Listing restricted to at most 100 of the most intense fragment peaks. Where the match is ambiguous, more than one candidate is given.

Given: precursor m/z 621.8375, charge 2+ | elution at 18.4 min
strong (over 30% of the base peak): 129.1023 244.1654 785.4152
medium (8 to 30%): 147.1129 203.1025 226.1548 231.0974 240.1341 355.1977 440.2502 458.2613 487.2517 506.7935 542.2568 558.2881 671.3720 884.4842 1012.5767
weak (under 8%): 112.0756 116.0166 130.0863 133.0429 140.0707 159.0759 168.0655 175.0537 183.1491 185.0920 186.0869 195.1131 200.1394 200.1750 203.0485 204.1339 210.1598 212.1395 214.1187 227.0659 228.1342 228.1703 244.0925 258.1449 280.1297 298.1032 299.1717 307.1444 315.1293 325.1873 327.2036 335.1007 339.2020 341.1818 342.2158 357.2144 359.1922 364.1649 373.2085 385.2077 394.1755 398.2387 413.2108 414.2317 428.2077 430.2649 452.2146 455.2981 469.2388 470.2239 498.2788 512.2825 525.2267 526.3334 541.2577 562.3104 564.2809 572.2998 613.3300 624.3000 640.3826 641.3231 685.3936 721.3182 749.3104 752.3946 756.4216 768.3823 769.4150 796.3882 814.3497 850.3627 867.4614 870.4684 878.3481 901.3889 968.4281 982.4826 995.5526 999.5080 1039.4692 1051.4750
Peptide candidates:
#1 TEKVNLANEPK (99%)
PTMs: none | Chemical formula: C53H91N15O19 | Calculated monoisotopic mass: 1241.6616 Da | Intensity explained: 80% | Observed mass: 1241.660 Da
Peak labels: 129.10 (y1-H2O), 130.09 (y1-NH3), 147.11 (y1), 186.09 (int(AN)), 200.14 (int(NL-CO)), 200.18 (int(KV-CO)), 203.10 (a2), 214.12 (int(VN)), 226.15 (y2-H2O), 228.13 (int(NL)), 228.17 (int(KV)), 231.10 (b2), 240.13 (int(EK-H2O)), 244.09 (int(NE)), 244.17 (y2), 258.14 (int(EK)), 299.17 (int(NLA)), 315.13 (int(ANE)), 327.20 (int(VNL)), 339.20 (int(EKV-H2O)), 341.18 (b3-H2O), 342.22 (int(KVN)), 355.20 (y3-H2O), 357.21 (int(EKV)), 359.19 (b3), 373.21 (y3), 398.24 (int(VNLA)), 430.26 (a4), 440.25 (b4-H2O), 455.30 (int(KVNL)), 458.26 (b4), 469.24 (y4-H2O), 470.22 (y4-NH3), 487.25 (y4), 498.28 (y9-NH3++), 506.79 (y9++), 541.26 (y5-NH3), 558.29 (y5), 562.31 (y10-H2O++), 572.30 (b5), 613.33 (p-NH3++), 671.37 (y6), 685.39 (b6), 756.42 (b7), 768.38 (y7-NH3), 785.42 (y7), 867.46 (y8-NH3), 870.47 (b8), 884.48 (y8), 982.48 (b9-NH3), 995.55 (y9-NH3), 999.51 (b9), 1012.58 (y9)

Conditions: Experimental condition: run type: standard. Tandem mass spectra were obtained by HCD. The sample consists of synthetic peptides.